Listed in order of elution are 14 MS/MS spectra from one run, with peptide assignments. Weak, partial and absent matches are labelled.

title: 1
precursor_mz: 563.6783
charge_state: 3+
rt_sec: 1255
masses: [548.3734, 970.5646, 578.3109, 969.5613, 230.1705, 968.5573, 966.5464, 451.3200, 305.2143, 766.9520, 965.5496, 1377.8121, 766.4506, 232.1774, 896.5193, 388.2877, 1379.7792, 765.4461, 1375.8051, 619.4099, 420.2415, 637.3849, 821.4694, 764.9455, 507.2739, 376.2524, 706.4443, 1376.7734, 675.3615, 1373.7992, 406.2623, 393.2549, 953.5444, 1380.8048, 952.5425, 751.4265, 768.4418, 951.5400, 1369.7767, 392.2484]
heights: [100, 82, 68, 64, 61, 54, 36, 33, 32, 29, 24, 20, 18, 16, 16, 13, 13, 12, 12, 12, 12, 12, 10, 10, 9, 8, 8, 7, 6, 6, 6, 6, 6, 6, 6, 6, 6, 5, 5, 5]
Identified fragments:
m/z 451.3200: y1
m/z 637.3849: y3
m/z 751.4265: y4
m/z 376.2524: b1
m/z 305.2143: cleaved tag
Putative peptide: (+304.21)-AK(+304.21)ENGEK(+304.21) via the M+1 peak
Posterior probability: 0.70
Lower-ranked matches: -
Observed mass: 1688.013 Da (M+1 peak)

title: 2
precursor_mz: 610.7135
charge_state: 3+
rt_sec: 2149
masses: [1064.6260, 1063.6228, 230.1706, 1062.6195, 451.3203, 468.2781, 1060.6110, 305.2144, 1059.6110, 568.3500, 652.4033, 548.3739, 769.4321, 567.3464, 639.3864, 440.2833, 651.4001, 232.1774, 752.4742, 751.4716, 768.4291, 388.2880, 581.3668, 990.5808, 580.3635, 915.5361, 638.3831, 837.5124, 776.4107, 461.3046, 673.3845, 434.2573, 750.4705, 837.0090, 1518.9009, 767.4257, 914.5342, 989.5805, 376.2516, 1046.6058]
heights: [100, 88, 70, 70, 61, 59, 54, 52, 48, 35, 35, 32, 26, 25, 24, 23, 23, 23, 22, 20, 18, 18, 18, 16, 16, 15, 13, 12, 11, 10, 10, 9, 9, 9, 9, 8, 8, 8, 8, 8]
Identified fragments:
m/z 451.3203: y1
m/z 434.2573: b1
m/z 776.4107: b4
m/z 305.2144: cleaved tag
Putative peptide: (+304.21)-ENVEVAK(+304.21)K(+304.21) via the M+1 peak
Posterior probability: 0.35
Lower-ranked matches: -
Observed mass: 1829.119 Da (M+1 peak)

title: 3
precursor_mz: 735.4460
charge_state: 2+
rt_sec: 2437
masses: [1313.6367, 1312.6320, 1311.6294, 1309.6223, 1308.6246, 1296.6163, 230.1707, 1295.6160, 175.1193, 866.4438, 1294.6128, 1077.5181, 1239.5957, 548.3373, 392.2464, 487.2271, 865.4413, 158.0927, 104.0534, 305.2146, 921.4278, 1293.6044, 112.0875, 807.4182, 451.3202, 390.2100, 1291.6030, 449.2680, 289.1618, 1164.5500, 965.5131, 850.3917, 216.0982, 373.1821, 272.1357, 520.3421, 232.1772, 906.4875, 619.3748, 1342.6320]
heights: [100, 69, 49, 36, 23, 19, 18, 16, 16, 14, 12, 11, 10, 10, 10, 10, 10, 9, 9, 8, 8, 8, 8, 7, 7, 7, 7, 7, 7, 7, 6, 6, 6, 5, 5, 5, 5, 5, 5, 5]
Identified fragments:
m/z 451.3202: y1
m/z 807.4182: b5
m/z 906.4875: b6
m/z 305.2146: cleaved tag
Putative peptide: (+304.21)-TDSAQVLK(+304.21)
Posterior probability: 0.55
Lower-ranked matches: -
Observed mass: 1468.877 Da

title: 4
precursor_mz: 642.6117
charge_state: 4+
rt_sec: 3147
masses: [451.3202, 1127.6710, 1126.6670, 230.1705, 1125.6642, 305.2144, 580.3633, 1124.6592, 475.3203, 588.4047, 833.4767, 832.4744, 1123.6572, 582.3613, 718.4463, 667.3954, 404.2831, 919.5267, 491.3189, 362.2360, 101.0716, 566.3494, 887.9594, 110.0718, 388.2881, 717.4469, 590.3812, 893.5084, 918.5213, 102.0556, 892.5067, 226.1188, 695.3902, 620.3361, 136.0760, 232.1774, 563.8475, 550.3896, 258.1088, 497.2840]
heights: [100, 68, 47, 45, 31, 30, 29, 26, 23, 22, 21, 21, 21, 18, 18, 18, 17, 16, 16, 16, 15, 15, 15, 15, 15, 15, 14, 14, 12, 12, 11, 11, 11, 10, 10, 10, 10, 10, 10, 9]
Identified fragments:
m/z 451.3202: y1
m/z 580.3633: y2
m/z 563.8475: b4 2+
m/z 887.9594: b10 2+
m/z 101.0716: imm Q
m/z 102.0556: imm E
m/z 305.2144: cleaved tag
Putative peptide: (+304.21)-FNQK(+304.21)ETESSDLVEK(+304.21) via the M+1 peak
Posterior probability: 0.85
Lower-ranked matches: -
Mods: a TMTpro tag on the N-terminus, a TMTpro tag on K4 and a TMTpro tag on K14
Cleavages seen: 4 of 13
Observed mass: 2566.418 Da (M+1 peak)

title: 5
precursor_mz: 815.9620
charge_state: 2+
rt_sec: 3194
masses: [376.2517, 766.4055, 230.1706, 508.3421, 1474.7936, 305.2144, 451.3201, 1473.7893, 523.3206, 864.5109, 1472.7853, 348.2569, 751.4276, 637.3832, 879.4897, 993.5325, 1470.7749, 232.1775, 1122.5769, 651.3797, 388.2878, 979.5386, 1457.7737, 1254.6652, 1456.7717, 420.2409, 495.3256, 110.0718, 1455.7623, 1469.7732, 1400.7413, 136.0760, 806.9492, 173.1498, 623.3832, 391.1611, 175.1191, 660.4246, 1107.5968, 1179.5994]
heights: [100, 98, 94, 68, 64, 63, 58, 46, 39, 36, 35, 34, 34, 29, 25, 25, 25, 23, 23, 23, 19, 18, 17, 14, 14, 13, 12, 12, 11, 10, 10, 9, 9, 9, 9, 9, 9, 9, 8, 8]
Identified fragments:
m/z 451.3201: y1
m/z 508.3421: y2
m/z 637.3832: y3
m/z 751.4276: y4
m/z 864.5109: y5
m/z 979.5386: y6
m/z 1107.5968: y7
m/z 1254.6652: y8
m/z 376.2517: b1
m/z 523.3206: b2
m/z 651.3797: b3
m/z 766.4055: b4
m/z 879.4897: b5
m/z 993.5325: b6
m/z 1122.5769: b7
m/z 1179.5994: b8
m/z 348.2569: a1
m/z 495.3256: a2
m/z 623.3832: a3
m/z 806.9492: prec-NH3 2+
m/z 391.1611: internal-FQD
m/z 305.2144: cleaved tag
Putative peptide: (+304.21)-AFQDLNEGK(+304.21) via the M+1 peak
Posterior probability: 0.99
Lower-ranked matches: -
Mods: a TMTpro tag on the N-terminus and a TMTpro tag on K9
Cleavages seen: 8 of 8
Observed mass: 1629.909 Da (M+1 peak)

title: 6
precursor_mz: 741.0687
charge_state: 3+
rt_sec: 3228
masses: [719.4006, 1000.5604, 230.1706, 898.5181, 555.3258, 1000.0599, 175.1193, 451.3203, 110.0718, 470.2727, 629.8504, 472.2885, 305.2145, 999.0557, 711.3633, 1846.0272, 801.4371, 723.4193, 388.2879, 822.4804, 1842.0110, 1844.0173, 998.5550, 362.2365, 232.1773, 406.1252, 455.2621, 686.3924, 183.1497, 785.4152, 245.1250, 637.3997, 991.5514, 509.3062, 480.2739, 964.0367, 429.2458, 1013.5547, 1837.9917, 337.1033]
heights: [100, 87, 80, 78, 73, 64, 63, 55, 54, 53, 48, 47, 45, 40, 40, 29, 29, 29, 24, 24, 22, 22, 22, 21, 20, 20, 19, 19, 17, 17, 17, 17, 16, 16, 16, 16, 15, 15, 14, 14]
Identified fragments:
m/z 175.1193: y1
m/z 472.2885: y4
m/z 362.2365: b1
m/z 509.3062: b2
m/z 711.3633: b4
m/z 629.8504: b6 2+
m/z 686.3924: b7 2+
m/z 801.4371: b9 2+
m/z 245.1250: y2-NH3
m/z 455.2621: y4-NH3
m/z 555.3258: y5-CH4SO
m/z 785.4152: y7-CH4SO
m/z 719.4006: prec-CH4SO 3+
m/z 305.2145: cleaved tag
Putative peptide: (+304.21)-GFSDK(+304.21)DLTEM(+15.99)PLSR via the M+1 peak
Posterior probability: 0.99
Lower-ranked matches: -
Mods: a TMTpro tag on the N-terminus, a TMTpro tag on K5 and oxidation on M10
Cleavages seen: 8 of 13
Observed mass: 2220.184 Da (M+1 peak)

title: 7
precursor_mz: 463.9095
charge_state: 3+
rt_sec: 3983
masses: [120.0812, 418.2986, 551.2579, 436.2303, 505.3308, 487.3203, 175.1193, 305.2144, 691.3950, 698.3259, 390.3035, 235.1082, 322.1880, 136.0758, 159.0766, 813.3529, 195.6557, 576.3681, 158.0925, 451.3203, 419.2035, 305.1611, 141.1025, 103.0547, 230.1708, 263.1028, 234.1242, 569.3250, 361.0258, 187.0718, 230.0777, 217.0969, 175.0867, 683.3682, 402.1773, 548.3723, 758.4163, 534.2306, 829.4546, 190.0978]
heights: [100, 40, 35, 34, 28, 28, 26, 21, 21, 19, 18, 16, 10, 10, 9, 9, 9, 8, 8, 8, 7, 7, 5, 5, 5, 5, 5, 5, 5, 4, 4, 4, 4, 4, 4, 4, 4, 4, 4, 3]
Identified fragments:
m/z 175.1193: y1
m/z 322.1880: y2
m/z 436.2303: y3
m/z 551.2579: y4
m/z 698.3259: y5
m/z 813.3529: y6
m/z 418.2986: b1
m/z 505.3308: b2
m/z 576.3681: b3
m/z 691.3950: b4
m/z 158.0925: y1-NH3
m/z 305.1611: y2-NH3
m/z 419.2035: y3-NH3
m/z 534.2306: y4-NH3
m/z 487.3203: b2-H2O
m/z 390.3035: a1
m/z 548.3723: a3
m/z 159.0766: internal-SA
m/z 187.0718: internal-AD
m/z 230.0777: internal-DN
m/z 235.1082: internal-DF-CO
m/z 263.1028: internal-DF
m/z 120.0812: imm F
m/z 305.2144: cleaved tag
Putative peptide: (+304.21)-ISADFDNFR via the M+1 peak
Posterior probability: 0.99
Lower-ranked matches: -
Mods: a TMTpro tag on the N-terminus
Cleavages seen: 8 of 8
Observed mass: 1388.707 Da (M+1 peak)

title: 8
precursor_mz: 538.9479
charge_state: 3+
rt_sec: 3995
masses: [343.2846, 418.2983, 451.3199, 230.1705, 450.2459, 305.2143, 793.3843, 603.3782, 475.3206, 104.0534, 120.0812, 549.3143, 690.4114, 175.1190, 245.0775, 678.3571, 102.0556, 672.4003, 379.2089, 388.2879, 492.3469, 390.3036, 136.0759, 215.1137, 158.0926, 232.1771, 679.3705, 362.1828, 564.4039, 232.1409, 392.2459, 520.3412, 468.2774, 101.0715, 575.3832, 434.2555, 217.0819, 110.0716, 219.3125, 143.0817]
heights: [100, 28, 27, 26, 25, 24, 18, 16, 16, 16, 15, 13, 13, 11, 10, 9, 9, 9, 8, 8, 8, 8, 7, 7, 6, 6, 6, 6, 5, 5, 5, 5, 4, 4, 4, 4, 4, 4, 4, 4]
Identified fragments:
m/z 175.1190: y1
m/z 232.1409: y2
m/z 379.2089: y3
m/z 450.2459: y4
m/z 549.3143: y5
m/z 678.3571: y6
m/z 793.3843: y7
m/z 418.2983: b1
m/z 475.3206: b2
m/z 603.3782: b3
m/z 690.4114: b4
m/z 158.0926: y1-NH3
m/z 215.1137: y2-NH3
m/z 362.1828: y3-NH3
m/z 672.4003: b4-H2O
m/z 390.3036: a1
m/z 575.3832: a3
m/z 217.0819: internal-DE-CO
m/z 245.0775: internal-DE
m/z 101.0715: imm Q
m/z 102.0556: imm E
m/z 104.0534: imm M
m/z 120.0812: imm F
m/z 305.2143: cleaved tag
Putative peptide: (+304.21)-IGQSMDEVAFGR via the M+1 peak
Posterior probability: 0.99
Lower-ranked matches: -
Mods: a TMTpro tag on the N-terminus
Cleavages seen: 11 of 11
Observed mass: 1613.822 Da (M+1 peak)

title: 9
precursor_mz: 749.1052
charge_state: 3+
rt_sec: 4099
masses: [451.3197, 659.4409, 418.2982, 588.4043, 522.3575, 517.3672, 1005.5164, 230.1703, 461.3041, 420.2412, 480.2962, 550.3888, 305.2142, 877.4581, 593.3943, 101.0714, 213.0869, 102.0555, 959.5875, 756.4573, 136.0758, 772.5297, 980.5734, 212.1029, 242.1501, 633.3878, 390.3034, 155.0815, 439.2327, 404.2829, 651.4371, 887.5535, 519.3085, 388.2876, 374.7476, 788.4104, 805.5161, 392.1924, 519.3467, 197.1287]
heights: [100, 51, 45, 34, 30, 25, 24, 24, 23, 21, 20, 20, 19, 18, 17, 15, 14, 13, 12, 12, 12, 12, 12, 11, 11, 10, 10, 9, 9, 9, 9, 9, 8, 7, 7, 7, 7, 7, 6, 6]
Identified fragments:
m/z 451.3197: y1
m/z 550.3888: y2
m/z 651.4371: y3
m/z 374.7476: y4 2+
m/z 805.5161: y5
m/z 959.5875: y7
m/z 480.2962: y7 2+
m/z 418.2982: b1
m/z 517.3672: b2
m/z 588.4043: b3
m/z 659.4409: b4
m/z 772.5297: b5
m/z 887.5535: b6
m/z 390.3034: a1
m/z 155.0815: internal-PG
m/z 212.1029: internal-PGG
m/z 213.0869: internal-PD
m/z 242.1501: internal-VAA
m/z 101.0714: imm Q
m/z 305.2142: cleaved tag
Putative peptide: (+304.21)-LVAAIDGQPDPGGPTVK(+304.21) via the M+2 peak
Posterior probability: 0.99
Lower-ranked matches: -
Mods: a TMTpro tag on the N-terminus and a TMTpro tag on K17
Cleavages seen: 12 of 16
From protein: UPF0603 protein At1g54780, chloroplastic (At1g54780, Q9ZVL6)
Observed mass: 2244.294 Da (M+2 peak)

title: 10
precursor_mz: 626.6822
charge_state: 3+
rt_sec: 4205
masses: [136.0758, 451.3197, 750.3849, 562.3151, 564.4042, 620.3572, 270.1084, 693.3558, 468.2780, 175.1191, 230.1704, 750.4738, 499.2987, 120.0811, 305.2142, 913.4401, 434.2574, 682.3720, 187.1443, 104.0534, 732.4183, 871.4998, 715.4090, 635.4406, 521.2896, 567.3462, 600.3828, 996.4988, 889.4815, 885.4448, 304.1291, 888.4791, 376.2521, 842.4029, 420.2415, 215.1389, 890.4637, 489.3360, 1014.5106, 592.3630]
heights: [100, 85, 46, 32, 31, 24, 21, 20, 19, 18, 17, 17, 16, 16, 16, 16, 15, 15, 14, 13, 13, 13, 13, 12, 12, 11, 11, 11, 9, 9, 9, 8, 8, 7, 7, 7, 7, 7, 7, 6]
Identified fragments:
m/z 451.3197: y1
m/z 564.4042: y2
m/z 635.4406: y3
m/z 750.4738: y4
m/z 434.2574: b1
m/z 562.3151: b2
m/z 693.3558: b3
m/z 913.4401: b5
m/z 885.4448: a5
m/z 187.1443: internal-TI-CO
m/z 215.1389: internal-TI
m/z 104.0534: imm M
m/z 136.0758: imm Y
m/z 305.2142: cleaved tag
Putative peptide: (+304.21)-EQMGYTIDALK(+304.21) via the M+1 peak
Posterior probability: 0.99
Lower-ranked matches: -
Mods: a TMTpro tag on the N-terminus and a TMTpro tag on K11
Cleavages seen: 8 of 10
Observed mass: 1877.025 Da (M+1 peak)

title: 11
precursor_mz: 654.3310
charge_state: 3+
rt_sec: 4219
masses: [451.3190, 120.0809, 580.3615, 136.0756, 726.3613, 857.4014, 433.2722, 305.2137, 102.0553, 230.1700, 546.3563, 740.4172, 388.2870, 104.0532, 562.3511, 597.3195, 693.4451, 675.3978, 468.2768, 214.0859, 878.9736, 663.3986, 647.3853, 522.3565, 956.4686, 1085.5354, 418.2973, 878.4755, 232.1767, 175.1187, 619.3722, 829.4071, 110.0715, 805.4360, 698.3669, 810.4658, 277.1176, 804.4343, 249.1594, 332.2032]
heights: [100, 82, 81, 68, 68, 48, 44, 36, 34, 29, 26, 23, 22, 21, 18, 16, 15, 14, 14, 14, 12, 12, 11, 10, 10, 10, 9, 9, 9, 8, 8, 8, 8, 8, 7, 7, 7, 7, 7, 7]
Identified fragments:
m/z 451.3190: y1
m/z 580.3615: y2
m/z 468.2768: b1
m/z 597.3195: b2
m/z 726.3613: b3
m/z 857.4014: b4
m/z 956.4686: b5
m/z 562.3511: y2-H2O
m/z 663.3986: y3-CH4SO
m/z 810.4658: y4-CH4SO
m/z 698.3669: a3
m/z 829.4071: a4
m/z 277.1176: internal-EF
m/z 102.0553: imm E
m/z 104.0532: imm M
m/z 120.0809: imm F
m/z 136.0756: imm Y
m/z 305.2137: cleaved tag
Putative peptide: (+304.21)-YEEMVEFM(+15.99)EK(+304.21) via the M+2 peak
Posterior probability: 0.99
Lower-ranked matches: -
Mods: a TMTpro tag on the N-terminus, oxidation on M8 and a TMTpro tag on K10
Cleavages seen: 7 of 9
Observed mass: 1959.971 Da (M+2 peak)

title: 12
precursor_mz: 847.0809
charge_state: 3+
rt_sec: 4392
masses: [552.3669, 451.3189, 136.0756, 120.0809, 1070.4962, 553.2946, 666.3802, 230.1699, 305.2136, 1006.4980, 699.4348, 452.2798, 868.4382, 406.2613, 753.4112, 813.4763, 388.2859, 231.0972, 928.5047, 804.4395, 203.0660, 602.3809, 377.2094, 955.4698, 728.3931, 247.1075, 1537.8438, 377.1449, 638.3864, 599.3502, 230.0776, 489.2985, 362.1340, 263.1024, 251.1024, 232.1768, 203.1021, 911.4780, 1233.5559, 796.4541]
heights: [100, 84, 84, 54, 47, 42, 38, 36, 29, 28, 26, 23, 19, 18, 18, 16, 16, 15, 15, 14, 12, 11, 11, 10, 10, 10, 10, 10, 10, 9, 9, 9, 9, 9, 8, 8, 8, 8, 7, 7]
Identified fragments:
m/z 451.3189: y1
m/z 552.3669: y2
m/z 699.4348: y3
m/z 813.4763: y4
m/z 928.5047: y5
m/z 406.2613: b1
m/z 553.2946: b2
m/z 666.3802: b3
m/z 753.4112: b4
m/z 868.4382: b5
m/z 955.4698: b6
m/z 1070.4962: b7
m/z 1233.5559: b8
m/z 796.4541: y4-NH3
m/z 911.4780: y5-NH3
m/z 489.2985: b2-CH4SO
m/z 602.3809: b3-CH4SO
m/z 804.4395: b5-CH4SO
m/z 1006.4980: b7-CH4SO
m/z 638.3864: a3
m/z 203.0660: internal-SD
m/z 203.1021: internal-TE-CO
m/z 230.0776: internal-DN
m/z 231.0972: internal-TE
m/z 263.1024: internal-FD
m/z 377.1449: internal-FDN
m/z 120.0809: imm F
m/z 136.0756: imm Y
m/z 305.2136: cleaved tag
Putative peptide: (+304.21)-TM(+15.99)ISDSDYTEFDNFTK(+304.21) via the M+1 peak
Posterior probability: 0.99
Lower-ranked matches: -
Mods: a TMTpro tag on the N-terminus, oxidation on M2 and a TMTpro tag on K16
Cleavages seen: 13 of 15
Observed mass: 2538.221 Da (M+1 peak)

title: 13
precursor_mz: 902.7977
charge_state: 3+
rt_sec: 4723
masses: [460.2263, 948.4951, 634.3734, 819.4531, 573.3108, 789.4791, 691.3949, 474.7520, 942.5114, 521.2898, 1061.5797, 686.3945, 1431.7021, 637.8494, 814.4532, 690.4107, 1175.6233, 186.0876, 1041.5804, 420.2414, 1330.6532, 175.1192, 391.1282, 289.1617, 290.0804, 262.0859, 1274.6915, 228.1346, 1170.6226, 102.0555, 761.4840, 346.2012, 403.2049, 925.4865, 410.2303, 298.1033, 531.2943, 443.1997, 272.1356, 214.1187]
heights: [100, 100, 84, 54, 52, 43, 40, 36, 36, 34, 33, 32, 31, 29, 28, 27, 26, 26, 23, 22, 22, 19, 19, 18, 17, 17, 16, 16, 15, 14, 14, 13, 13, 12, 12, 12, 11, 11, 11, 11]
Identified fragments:
m/z 175.1192: y1
m/z 289.1617: y2
m/z 403.2049: y3
m/z 460.2263: y4
m/z 573.3108: y5
m/z 686.3945: y6
m/z 814.4532: y7
m/z 942.5114: y8
m/z 1041.5804: y9
m/z 1170.6226: y10
m/z 1330.6532: y11
m/z 1431.7021: y12
m/z 420.2414: b1
m/z 521.2898: b2
m/z 634.3734: b3
m/z 691.3949: b4
m/z 819.4531: b5
m/z 948.4951: b6
m/z 1061.5797: b7
m/z 1175.6233: b8
m/z 1274.6915: b9
m/z 272.1356: y2-NH3
m/z 443.1997: y4-NH3
m/z 925.4865: y8-NH3
m/z 186.0876: internal-GQ
m/z 214.1187: internal-NV
m/z 228.1346: internal-IN
m/z 262.0859: internal-TC(+57.02)
m/z 290.0804: internal-C(+57.02)E
m/z 391.1282: internal-TC(+57.02)E
m/z 102.0555: imm E
Putative peptide: (+304.21)-DTLGQEINVTC(+57.02)EVQQLLGNNR via the M+1 peak
Posterior probability: 0.99
Lower-ranked matches: -
Mods: a TMTpro tag on the N-terminus and carbamidomethylation on C11
Cleavages seen: 20 of 20
From protein: ATP synthase subunit beta, chloroplastic (atpB, P19366)
Observed mass: 2705.371 Da (M+1 peak)

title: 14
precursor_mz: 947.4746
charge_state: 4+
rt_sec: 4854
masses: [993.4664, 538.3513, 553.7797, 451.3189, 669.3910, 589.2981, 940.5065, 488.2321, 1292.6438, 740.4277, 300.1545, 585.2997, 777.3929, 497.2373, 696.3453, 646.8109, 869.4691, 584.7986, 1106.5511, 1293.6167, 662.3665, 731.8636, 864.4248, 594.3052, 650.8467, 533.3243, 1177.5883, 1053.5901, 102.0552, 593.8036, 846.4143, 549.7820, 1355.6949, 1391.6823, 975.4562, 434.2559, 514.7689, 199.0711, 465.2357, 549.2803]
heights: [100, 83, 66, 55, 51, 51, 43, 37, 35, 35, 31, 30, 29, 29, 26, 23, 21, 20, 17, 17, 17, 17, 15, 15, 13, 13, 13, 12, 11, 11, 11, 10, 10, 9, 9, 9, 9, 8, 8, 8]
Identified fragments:
m/z 451.3189: y1
m/z 538.3513: y2
m/z 669.3910: y3
m/z 740.4277: y4
m/z 869.4691: y5
m/z 940.5065: y6
m/z 1053.5901: y7
m/z 434.2559: b1
m/z 533.3243: b2
m/z 662.3665: b3
m/z 777.3929: b4
m/z 864.4248: b5
m/z 993.4664: b6
m/z 1106.5511: b7
m/z 1177.5883: b8
m/z 1391.6823: b10
m/z 846.4143: b5-H2O
m/z 975.4562: b6-H2O
m/z 300.1545: internal-LAD
m/z 102.0552: imm E
Putative peptide: (+304.21)-EVEDSELADVAAVSAGNNHEVGSM(+15.99)IAEAMSK(+304.21) via the M+2 peak
Posterior probability: 0.80
Lower-ranked matches: (+304.21)-EVEDSELADVAAVSAGNN(+0.98)HEVGSM(+15.99)IAEAMSK(+304.21) via the M+1 peak - 0.10; (+304.21)-EVEDSELADVAAVSAGN(+0.98)NHEVGSM(+15.99)IAEAMSK(+304.21) via the M+1 peak - 0.10
Deamidation and a 13C precursor both add about 1 Da.
Observed mass: 3785.869 Da (M+2 peak)

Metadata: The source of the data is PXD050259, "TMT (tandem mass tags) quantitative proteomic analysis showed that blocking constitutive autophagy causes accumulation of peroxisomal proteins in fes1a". Sample from Arabidopsis thaliana. Experimental condition: material: seedlings; medium: MS solid medium. Proteins were proteolysed with trypsin. Instrument = Q Exactive HF; fragmentation = HCD.